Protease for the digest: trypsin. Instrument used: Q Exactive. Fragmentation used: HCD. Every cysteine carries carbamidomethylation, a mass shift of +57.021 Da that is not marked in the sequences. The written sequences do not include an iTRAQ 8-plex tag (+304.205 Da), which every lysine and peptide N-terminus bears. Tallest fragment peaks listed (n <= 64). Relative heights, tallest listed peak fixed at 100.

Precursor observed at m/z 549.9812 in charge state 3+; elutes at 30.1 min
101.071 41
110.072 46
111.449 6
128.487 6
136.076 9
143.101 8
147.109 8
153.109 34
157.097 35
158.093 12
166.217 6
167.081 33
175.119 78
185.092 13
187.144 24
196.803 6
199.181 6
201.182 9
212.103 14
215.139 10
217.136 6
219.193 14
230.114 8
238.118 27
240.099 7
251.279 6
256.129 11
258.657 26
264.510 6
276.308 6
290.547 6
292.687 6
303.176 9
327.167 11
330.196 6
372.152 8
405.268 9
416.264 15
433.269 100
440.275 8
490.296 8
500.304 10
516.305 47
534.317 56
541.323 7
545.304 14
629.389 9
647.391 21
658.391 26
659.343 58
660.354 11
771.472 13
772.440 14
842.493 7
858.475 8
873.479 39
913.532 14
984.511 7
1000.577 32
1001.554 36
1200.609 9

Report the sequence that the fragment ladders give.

The precursor's neutral mass is 1646.922 Da, given m/z 549.9812 and charge 3+.

The y series is read from the C-terminus and starts from water plus a proton (19.018):
y1 175.119: +156.101 = R
y3 416.264: +241.145 = a gap that may be L/I + Q (this step gives no order)
y4 545.304: +129.040 = E
y5 659.343: +114.039 = N
y6 772.440: +113.097 = L/I
y7 873.479: +101.039 = T
y8 1001.554: +128.075 = Q
Spacing between the final y ion and MH+: 646.38 = a gap that may be R + W, after taking off the terminal +304.21 (this step gives no order)

b series, N-terminal end first, starting from the mass of a proton (1.007):
b1 433.269: +432.262 = Q with the terminal +304.21
b2 534.317: +101.048 = T
b3 647.391: +113.074 = L/I

So far the sequence reads QTLQTLNE(241.145 Da)R, with masses in place of the unread parts. Leu and Ile weigh the same, so both are written L.

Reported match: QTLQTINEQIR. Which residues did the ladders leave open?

241.145 Da is QI, whose residues add up to 241.143.
The whole peptide comes to 1646.926 Da, against 1646.922 measured.

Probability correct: 0.99
Labelled peaks: imm Q 101.071, y1-NH3 158.093, y1 175.119, int TL-CO 187.144, int QT-H2O 212.103, int TL 215.139, int QT 230.114, int NEQ 372.152, y3 416.264, b1 433.269, b2-H2O 516.305, b2 534.317, y4 545.304, b3-H2O 629.389, b3 647.391, y5 659.343, y6 772.440, y7 873.479, y8-NH3 984.511, y8 1001.554